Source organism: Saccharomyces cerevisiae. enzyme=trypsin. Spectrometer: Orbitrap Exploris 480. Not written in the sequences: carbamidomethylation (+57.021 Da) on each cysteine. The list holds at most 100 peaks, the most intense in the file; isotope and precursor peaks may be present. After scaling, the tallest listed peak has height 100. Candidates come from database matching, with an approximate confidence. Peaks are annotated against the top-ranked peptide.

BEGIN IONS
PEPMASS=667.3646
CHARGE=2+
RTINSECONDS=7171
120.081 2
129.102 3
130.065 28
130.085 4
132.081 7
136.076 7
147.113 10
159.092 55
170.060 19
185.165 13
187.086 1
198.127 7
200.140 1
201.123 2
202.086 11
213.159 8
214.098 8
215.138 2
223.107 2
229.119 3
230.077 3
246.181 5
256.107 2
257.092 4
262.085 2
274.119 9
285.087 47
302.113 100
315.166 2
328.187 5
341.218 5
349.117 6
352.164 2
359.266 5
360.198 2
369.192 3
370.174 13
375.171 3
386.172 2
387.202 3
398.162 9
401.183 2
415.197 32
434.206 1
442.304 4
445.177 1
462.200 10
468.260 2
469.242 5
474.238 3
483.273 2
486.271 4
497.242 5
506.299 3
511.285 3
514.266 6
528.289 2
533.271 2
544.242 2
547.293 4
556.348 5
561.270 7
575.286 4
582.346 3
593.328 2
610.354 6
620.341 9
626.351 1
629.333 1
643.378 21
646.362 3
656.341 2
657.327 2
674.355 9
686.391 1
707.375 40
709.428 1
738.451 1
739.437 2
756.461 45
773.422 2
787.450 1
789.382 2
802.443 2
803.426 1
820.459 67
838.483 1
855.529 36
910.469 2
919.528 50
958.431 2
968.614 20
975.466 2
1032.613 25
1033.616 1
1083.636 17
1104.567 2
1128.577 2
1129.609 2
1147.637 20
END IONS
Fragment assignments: 147.113 (y1 +K) | 246.181 (y2 +V) | 359.266 (y3 +L) | 506.299 (y4 +M[+15.9949]) | 620.341 (y5 +N) | 707.375 (y6 +S) | 820.459 (y7 +L) | 919.528 (y8 +V) | 1032.613 (y9 +I) | 1147.637 (y10 +D) | 302.113 (b2 +WD) | 415.197 (b3 +I) | 514.266 (b4 +V) | 975.466 (b8) | 129.102 (y1-H2O) | 130.085 (y1-NH3) | 442.304 (y4-CH4SO) | 556.348 (y5-CH4SO) | 643.378 (y6-CH4SO) | 756.461 (y7-CH4SO) | 802.443 (y7-H2O) | 803.426 (y7-NH3) | 855.529 (y8-CH4SO) | 968.614 (y9-CH4SO) | 1083.636 (y10-CH4SO) | 958.431 (b8-NH3) | 274.119 (a2) | 387.202 (a3) | 486.271 (a4) | 185.165 (internal-IV-CO) | 201.123 (internal-LS) | 213.159 (internal-IV) | 229.119 (internal-DI) | 262.085 (internal-NM[+15.9949]) | 315.166 (internal-LSN) | 328.187 (internal-DIV) | 349.117 (internal-SNM[+15.9949]) | 360.198 (internal-M[+15.9949]LV) | 375.171 (internal-NM[+15.9949]L) | 462.200 (internal-LSNM[+15.9949]) | 474.238 (internal-NM[+15.9949]LV) | 159.092 (imm W) | 1033.616 (y9 13C)
Interpretation: WDIVLSNM[+15.9949]LVK (confidence 99%)
Modifications: oxidation on M8; Formula: C61H100N14O17S; Bonds covered: 10 of 10; Species: Saccharomyces cerevisiae; Observed mass: 1332.715 Da; Residues the ladder does not order: none